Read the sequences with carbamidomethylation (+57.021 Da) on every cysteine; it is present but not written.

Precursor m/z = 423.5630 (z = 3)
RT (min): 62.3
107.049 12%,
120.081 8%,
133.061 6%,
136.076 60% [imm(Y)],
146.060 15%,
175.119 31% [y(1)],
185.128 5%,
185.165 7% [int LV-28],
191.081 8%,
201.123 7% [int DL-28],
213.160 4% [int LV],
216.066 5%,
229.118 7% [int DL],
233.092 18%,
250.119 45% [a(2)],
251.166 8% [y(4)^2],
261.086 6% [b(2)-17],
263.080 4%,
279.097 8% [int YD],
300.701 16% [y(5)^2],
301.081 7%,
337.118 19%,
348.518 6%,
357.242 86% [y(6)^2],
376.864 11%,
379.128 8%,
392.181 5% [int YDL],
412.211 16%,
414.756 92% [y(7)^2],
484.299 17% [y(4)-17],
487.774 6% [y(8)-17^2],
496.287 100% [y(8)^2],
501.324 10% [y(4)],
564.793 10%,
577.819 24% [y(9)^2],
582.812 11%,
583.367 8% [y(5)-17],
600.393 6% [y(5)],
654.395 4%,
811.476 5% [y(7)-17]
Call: NYYDLVAVRR
Certainty: 0.99
Other candidates: none in contention
Modified residues: none
Error: -0.1 ppm
Intensity explained: 76%
Bond coverage: 7 of 9
Protein's organism: Stylophora pistillata
Observed mass: 1267.667 Da

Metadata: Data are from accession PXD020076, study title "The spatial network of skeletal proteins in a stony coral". Source species: Stylophora pistillata. Sample details: material: skeleton (cleaned skeletal powder); treatment: BS3 cross-linking; extract: EDTA-soluble skeletal organic matrix. The digestion used trypsin. What were the spectra measured on? Q Exactive HF.